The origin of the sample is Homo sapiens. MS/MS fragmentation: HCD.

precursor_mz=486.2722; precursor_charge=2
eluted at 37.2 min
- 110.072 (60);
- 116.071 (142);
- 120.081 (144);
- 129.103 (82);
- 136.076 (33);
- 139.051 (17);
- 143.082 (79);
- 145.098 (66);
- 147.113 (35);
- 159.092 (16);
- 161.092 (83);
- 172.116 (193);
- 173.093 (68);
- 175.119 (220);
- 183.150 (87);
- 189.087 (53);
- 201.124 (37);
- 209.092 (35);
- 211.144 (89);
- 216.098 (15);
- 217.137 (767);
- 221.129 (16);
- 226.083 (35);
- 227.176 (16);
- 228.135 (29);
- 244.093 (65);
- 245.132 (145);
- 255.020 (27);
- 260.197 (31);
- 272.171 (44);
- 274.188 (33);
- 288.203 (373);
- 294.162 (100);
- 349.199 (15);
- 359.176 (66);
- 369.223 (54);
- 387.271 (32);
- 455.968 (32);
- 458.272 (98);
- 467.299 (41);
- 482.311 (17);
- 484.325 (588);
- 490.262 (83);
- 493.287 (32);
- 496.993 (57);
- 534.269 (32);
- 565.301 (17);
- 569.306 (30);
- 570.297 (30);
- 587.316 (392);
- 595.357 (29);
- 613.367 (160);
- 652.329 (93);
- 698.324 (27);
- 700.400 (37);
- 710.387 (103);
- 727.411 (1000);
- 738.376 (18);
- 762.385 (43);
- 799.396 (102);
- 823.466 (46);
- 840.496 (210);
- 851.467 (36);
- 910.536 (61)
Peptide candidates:
  MLNEPLVR - confident
Molecular formula: C42H74N12O12S
Share of listed intensity explained: 55%
Bond coverage: 7 of 7
Source protein: Gigaxonin (GAN, Q9H2C0)
Position in protein: 235-242
Taxon: Homo sapiens
Neutral mass: 970.530 Da
Ion assignments:
- 110.072 (60) = ?;
- 116.071 (142) = ?;
- 120.081 (144) = ?;
- 129.103 (82) = ?;
- 136.076 (33) = ?;
- 139.051 (17) = ?;
- 143.082 (79) = ?;
- 145.098 (66) = ?;
- 147.113 (35) = ?;
- 159.092 (16) = ?;
- 161.092 (83) = ?;
- 172.116 (193) = ?;
- 173.093 (68) = ?;
- 175.119 (220) = y_1;
- 183.150 (87) = PL-CO internal;
- 189.087 (53) = ?;
- 201.124 (37) = ?;
- 209.092 (35) = ?;
- 211.144 (89) = PL internal;
- 216.098 (15) = NE-CO internal;
- 217.137 (767) = a_2;
- 221.129 (16) = ?;
- 226.083 (35) = NE-H2O internal;
- 227.176 (16) = ?;
- 228.135 (29) = LN internal;
- 244.093 (65) = NE internal;
- 245.132 (145) = b_2;
- 255.020 (27) = ?;
- 260.197 (31) = ?;
- 272.171 (44) = ?;
- 274.188 (33) = y_2;
- 288.203 (373) = ?;
- 294.162 (100) = ?;
- 349.199 (15) = ?;
- 359.176 (66) = b_3;
- 369.223 (54) = ?;
- 387.271 (32) = y_3;
- 455.968 (32) = ?;
- 458.272 (98) = ?;
- 467.299 (41) = y_4-NH3;
- 482.311 (17) = ?;
- 484.325 (588) = y_4;
- 490.262 (83) = ?;
- 493.287 (32) = ?;
- 496.993 (57) = ?;
- 534.269 (32) = ?;
- 565.301 (17) = ?;
- 569.306 (30) = ?;
- 570.297 (30) = ?;
- 587.316 (392) = ?;
- 595.357 (29) = y_5-H2O;
- 613.367 (160) = y_5;
- 652.329 (93) = ?;
- 698.324 (27) = ?;
- 700.400 (37) = ?;
- 710.387 (103) = y_6-NH3;
- 727.411 (1000) = y_6;
- 738.376 (18) = ?;
- 762.385 (43) = ?;
- 799.396 (102) = ?;
- 823.466 (46) = y_7-NH3;
- 840.496 (210) = y_7;
- 851.467 (36) = ?;
- 910.536 (61) = ?